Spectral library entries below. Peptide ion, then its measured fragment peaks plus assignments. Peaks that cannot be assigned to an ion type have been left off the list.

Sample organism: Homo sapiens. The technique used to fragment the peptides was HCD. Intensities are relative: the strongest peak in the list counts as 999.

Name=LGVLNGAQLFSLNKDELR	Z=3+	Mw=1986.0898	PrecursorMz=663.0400
- 120.081 [181] imm(F)
- 143.118 [596] a2+
- 171.113 [441] b2+
- 175.119 [147] y1+
- 185.165 [204] int VL-CO
- 213.159 [81] int VL
- 270.181 [999] b3+
- 288.204 [375] y2+
- 417.249 [129] y3+
- 532.280 [129] y4+
- 745.900 [345] y13++
- 774.414 [134] y6+
- 802.922 [469] y14++
- 974.518 [123] y8+
$$$$
Confidence: 99%

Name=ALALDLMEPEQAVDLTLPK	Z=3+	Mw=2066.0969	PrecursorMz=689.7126
- 101.072 [183] imm(Q)
- 102.056 [162] imm(E)
- 104.054 [127] imm(M)
- 129.103 [89] y1-H2O+
- 147.114 [118] y1+
- 157.135 [775] a2+
- 185.130 [777] b2+
- 199.109 [232] int EP-CO
- 201.125 [122] int LD-CO
- 226.156 [127] y2-H2O+
- 227.104 [413] int EP
- 229.120 [179] int LD
- 244.167 [999] y2+
- 256.167 [570] b3+
- 261.092 [135] int ME
- 300.157 [299] int ALD
- 355.164 [432] int PEQ
- 357.252 [190] y3+
- 413.242 [167] int LALD
- 426.200 [121] int PEQA
- 458.299 [128] y4+
- 483.788 [149] y9-H2O++
- 484.281 [354] b5+
- 571.386 [192] y5+
- 597.363 [209] b6+
- 605.841 [459] y11++
- 686.412 [522] y6+
- 728.409 [116] b7+
- 785.482 [445] y7+
- 856.520 [464] y8+
- 967.551 [123] y9-NH3+
- 984.579 [228] y9+
- 1210.675 [343] y11+
$$$$
Confidence: 99%

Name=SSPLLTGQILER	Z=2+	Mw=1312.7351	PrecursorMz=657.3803
- 147.077 [70] a2+
- 175.120 [215] y1+
- 183.150 [479] int PL-CO
- 211.146 [505] int PL
- 215.140 [73] int LT
- 254.115 [161] b3-H2O+
- 272.125 [83] b3+
- 304.164 [95] y2+
- 324.230 [167] int PLL
- 357.214 [91] a4+
- 367.200 [68] b4-H2O+
- 385.211 [136] b4+
- 417.246 [69] y3+
- 561.335 [74] y10-H2O++
- 570.346 [417] y10++
- 715.414 [475] y6+
- 816.463 [999] y7+
- 929.547 [851] y8+
- 1042.638 [176] y9+
- 1139.693 [113] y10+
$$$$
Confidence: 99%

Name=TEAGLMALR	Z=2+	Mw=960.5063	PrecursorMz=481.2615
- 74.061 [225] a1+
- 84.045 [69] imm(E-H2O)
- 86.097 [464] imm(L/I)
- 102.055 [67] imm(E)
- 175.119 [187] y1+
- 203.103 [888] a2+
- 231.098 [670] b2+
- 284.124 [40] b3-H2O+
- 288.203 [40] y2+
- 302.135 [47] b3+
- 359.237 [99] y3+
- 490.280 [233] y4+
- 603.368 [79] y5+
- 660.387 [390] y6+
- 731.423 [999] y7+
- 860.464 [77] y8+
$$$$
Confidence: 99%

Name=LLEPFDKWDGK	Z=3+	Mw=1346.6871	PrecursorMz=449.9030
- 120.081 [576] imm(F)
- 129.102 [484] y1-H2O+
- 130.087 [120] y1-NH3+
- 147.113 [175] y1+
- 187.108 [147] y2-NH3+
- 199.180 [999] a2+
- 204.134 [772] y2+
- 227.175 [311] b2+
- 319.161 [160] y3+
- 496.745 [993] y8++
- 505.237 [237] y4+
- 552.261 [629] y9-H2O++
- 633.335 [177] y5+
- 748.362 [271] y6+
- 895.428 [289] y7+
- 992.486 [382] y8+
$$$$
Confidence: 99%